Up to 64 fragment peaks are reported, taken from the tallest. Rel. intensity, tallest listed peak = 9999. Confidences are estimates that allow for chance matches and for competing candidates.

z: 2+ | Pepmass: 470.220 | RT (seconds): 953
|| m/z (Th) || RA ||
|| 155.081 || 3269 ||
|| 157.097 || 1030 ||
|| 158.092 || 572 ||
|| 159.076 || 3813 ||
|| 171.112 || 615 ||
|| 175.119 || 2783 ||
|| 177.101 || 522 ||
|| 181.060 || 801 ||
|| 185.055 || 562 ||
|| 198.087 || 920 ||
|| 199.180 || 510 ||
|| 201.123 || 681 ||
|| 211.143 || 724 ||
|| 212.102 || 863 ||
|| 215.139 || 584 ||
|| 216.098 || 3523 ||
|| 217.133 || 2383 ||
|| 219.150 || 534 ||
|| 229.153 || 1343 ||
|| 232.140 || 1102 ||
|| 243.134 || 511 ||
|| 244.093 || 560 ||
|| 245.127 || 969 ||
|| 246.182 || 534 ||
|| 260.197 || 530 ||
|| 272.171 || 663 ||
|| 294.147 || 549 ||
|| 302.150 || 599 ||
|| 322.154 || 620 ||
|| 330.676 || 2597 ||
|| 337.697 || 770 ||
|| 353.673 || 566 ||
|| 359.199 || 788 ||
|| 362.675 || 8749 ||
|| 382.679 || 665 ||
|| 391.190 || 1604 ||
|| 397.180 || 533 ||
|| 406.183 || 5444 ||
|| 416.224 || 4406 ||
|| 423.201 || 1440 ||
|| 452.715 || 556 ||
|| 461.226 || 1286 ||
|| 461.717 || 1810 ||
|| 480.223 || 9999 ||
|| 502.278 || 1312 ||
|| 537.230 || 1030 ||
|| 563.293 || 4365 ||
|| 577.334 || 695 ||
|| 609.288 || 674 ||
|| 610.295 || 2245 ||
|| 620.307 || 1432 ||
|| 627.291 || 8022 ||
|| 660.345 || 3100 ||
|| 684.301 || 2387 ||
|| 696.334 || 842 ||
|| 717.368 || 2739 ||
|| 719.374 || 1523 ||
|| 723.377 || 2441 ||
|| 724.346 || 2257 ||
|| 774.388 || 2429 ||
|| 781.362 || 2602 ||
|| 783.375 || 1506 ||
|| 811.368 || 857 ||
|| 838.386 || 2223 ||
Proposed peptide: TGGPFGTM[+15.9949]R
Assignment confidence: 0.99
Modified residues: oxidation on M8
Chemical formula: C39H62N12O13S
Monoisotopic mass: 938.4280 Da
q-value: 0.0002
Residues whose order the peaks leave open: none
Ions assigned: 480.223 -> y4; 362.675 -> y6²⁺; 627.291 -> y5; 416.224 -> y4-CH4SO; 563.293 -> y5-CH4SO; 159.076 -> b2; 216.098 -> b3; 155.081 -> int(GP); 660.345 -> y6-CH4SO; 175.119 -> y1; 717.368 -> y7-CH4SO; 781.362 -> y7; 330.676 -> y6-CH4SO²⁺; 774.388 -> y8-CH4SO; 217.133 -> int(PF-CO); 724.346 -> y6; 838.386 -> y8; 391.190 -> y7²⁺; 423.201 -> y3; 245.127 -> int(PF); 198.087 -> b3-H2O; 212.102 -> int(GGP); 322.154 -> y2; 302.150 -> int(GPF); 158.092 -> y1-NH3; 353.673 -> y6-H2O²⁺

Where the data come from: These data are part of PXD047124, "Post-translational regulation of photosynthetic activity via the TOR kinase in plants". This one is from Nicotiana benthamiana. Agroinfiltrated leaves; biotin-labelled proteins enriched on streptavidin beads, or GFP-fusions immunoprecipitated with anti-GFP nanobody beads; on-bead or S-trap trypsin digestion; C18 nanoLC, Q Exactive Plus positive mode, top-10 DDA. Sample conditions: material: leaf; treatment: biotin labelling; time: 2 h; extract: streptavidin enrichment of biotinylated proteins. Proteolysis was carried out with trypsin. Fragmentation mode: HCD.